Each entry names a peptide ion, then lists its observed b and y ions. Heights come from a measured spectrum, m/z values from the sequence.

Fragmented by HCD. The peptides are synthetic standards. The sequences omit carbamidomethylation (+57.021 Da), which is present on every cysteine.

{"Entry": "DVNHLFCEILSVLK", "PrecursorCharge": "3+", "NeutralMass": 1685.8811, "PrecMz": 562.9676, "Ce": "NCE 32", "peaks": [[147.113,38,"y1"],[260.197,58,"y2"],[446.297,64,"y4"],[466.204,25,"b4"],[559.381,100,"y5"],[579.289,78,"b5"],[672.465,42,"y6"],[726.357,55,"b6"],[801.508,34,"y7"],[961.539,13,"y8"],[1015.430,50,"b8"]]}

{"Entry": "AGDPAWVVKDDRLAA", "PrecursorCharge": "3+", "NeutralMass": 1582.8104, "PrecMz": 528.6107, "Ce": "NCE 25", "peaks": [[129.066,15,"b2"],[161.092,6,"y2"],[244.093,18,"b3"],[274.176,1,"y3"],[341.146,1,"b4"],[622.343,10,"y11(2+)"],[670.870,100,"y12(2+)"],[728.383,39,"y13(2+)"],[747.889,6,"b14(2+)"],[756.894,62,"y14(2+)"]]}

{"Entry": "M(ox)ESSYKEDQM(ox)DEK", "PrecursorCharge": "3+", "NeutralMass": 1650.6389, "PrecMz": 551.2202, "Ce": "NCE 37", "peaks": [[147.113,57,"y1"],[276.155,100,"y2"],[277.085,30,"b2"],[364.117,9,"b3"],[391.182,22,"y3"],[519.724,27,"y8(2+)"],[538.218,28,"y4"],[601.256,14,"y9(2+)"],[644.772,14,"y10(2+)"],[666.276,21,"y5"],[688.288,22,"y11(2+)"],[781.303,30,"y6"],[910.346,45,"y7"],[1038.441,19,"y8"]]}

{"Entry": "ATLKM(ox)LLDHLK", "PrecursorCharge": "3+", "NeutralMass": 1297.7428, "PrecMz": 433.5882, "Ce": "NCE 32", "peaks": [[147.113,39,"y1"],[173.092,32,"b2"],[199.132,4,"y3(2+)"],[256.645,3,"y4(2+)"],[260.197,38,"y2"],[281.157,4,"b5(2+)"],[397.256,64,"y3"],[414.271,16,"b4"],[443.247,3,"y7(2+)"],[507.294,60,"y8(2+)"],[512.283,100,"y4"],[561.307,23,"b5"],[563.836,31,"y9(2+)"],[614.360,23,"y10(2+)"],[625.367,47,"y5"],[674.391,28,"b6"],[738.451,41,"y6"],[885.486,48,"y7"],[1013.581,11,"y8"]]}